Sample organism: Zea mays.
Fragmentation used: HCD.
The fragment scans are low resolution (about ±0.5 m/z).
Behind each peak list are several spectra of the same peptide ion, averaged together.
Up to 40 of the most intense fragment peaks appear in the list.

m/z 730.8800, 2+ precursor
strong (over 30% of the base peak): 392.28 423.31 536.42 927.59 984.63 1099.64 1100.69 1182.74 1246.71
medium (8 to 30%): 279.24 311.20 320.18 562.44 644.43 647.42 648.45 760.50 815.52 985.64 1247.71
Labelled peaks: 423.31 is y3 +IYK | 536.42 is y4 +L | 927.59 is y7 +LMF | 984.63 is y8 +G | 1099.64 is y9 +D | 1246.71 is y10 +M[Oxidation] | 647.42 is b6 | 760.50 is b7-H2O | 985.64 is y8 13C | 1100.69 is y9 13C | 1247.71 is y10 13C
Shortlist: {"TLM[Oxidation]DGLMFLIYK": "very strong"}
Modifications: oxidation on M3
Calculated monoisotopic mass: 1459.7455 Da
Matched intensity: 69%
Bonds covered: 7 of 11
Order taken from the database: T1-L2, M7-F8, I10-K12